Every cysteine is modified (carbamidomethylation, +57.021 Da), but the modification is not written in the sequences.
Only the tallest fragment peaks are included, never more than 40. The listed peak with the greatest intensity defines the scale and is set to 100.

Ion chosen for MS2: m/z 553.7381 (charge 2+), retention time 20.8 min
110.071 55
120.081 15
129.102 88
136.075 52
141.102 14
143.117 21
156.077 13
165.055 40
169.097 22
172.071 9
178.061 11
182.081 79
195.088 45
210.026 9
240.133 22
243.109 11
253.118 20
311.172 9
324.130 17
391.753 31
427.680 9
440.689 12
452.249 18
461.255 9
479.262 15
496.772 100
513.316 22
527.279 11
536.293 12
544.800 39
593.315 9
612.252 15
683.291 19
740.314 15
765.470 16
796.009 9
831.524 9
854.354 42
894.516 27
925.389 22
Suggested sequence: GLCHGSAGNAY (prob. 0.99)
Share of listed intensity explained: 35%
Bonds covered: 5 of 10
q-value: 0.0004
Protein match: Glutathione S-transferase LANCL1 (LANCL1, O43813)
Location: 320-330
Protein's organism: Homo sapiens
Order not fixed by the main ion series: G1-S6
Explained peaks:
- imm. H, 110.071
- imm. Y, 136.075
- a2, 143.117
- y1, 182.081
- internal-AGN, 243.109
- y2, 253.118
- b9^2+, 427.680
- b6, 612.252
- b7, 683.291
- b8, 740.314
- b9, 854.354
- b10, 925.389

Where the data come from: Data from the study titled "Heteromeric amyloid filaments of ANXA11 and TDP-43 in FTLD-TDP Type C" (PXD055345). Organism(s): Homo sapiens. Conditions of this sample: material: prefrontal cortex, sarkosyl-insoluble filament extract; clinical group: FTLD-TDP type C; extract: sarkosyl-insoluble, chymotrypsin digest; fraction: 3. The protease here was chymotrypsin. MS/MS on Q Exactive Plus, fragmentation by HCD.